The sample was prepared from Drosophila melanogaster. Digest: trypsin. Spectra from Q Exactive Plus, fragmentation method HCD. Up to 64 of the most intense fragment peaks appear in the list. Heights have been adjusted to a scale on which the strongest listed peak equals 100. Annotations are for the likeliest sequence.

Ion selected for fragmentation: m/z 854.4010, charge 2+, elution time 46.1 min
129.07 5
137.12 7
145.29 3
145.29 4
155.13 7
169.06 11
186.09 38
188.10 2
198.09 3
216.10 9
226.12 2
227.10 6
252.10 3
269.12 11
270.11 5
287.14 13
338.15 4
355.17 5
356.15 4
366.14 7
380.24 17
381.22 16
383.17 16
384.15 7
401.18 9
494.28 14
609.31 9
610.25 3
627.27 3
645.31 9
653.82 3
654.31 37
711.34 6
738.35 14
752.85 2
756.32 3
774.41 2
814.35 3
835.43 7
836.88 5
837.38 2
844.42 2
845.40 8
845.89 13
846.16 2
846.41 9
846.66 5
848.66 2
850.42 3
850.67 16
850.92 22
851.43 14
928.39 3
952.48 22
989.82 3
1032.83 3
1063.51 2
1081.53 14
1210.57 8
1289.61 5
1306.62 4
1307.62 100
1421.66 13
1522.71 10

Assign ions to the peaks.
y1-18 = 137.12; y1 = 155.13; b2-17 = 169.06; b2 = 186.09; int. TN-28 = 188.10; int. TN-18 = 198.09; int. TN = 216.10; int. PQ = 226.12; int. PE = 227.10; b3-18 = 269.12; b3-17 = 270.11; b3 = 287.14; int. PEE = 356.15; y3 = 380.24; b4-18 = 383.17; b4-17 = 384.15; b4 = 401.18; y4 = 494.28; y5 = 609.31; b6-17 = 610.25; b6 = 627.27; y11-18^2+ = 645.31; y11^2+ = 654.31; y12^2+ = 711.34; y6 = 738.35; y13-18^2+ = 752.85; b7 = 756.32; parent-18^2+ = 845.40; parent-17^2+ = 845.89; y7 = 851.43; y8 = 952.48; y9-18 = 1063.51; y9 = 1081.53; y10 = 1210.57; y11-18 = 1289.61; y11 = 1307.62; y12 = 1421.66; y13 = 1522.71

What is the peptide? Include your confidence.
GQTNPEETLEDNPQK[+8.0142]
Conf.: near certain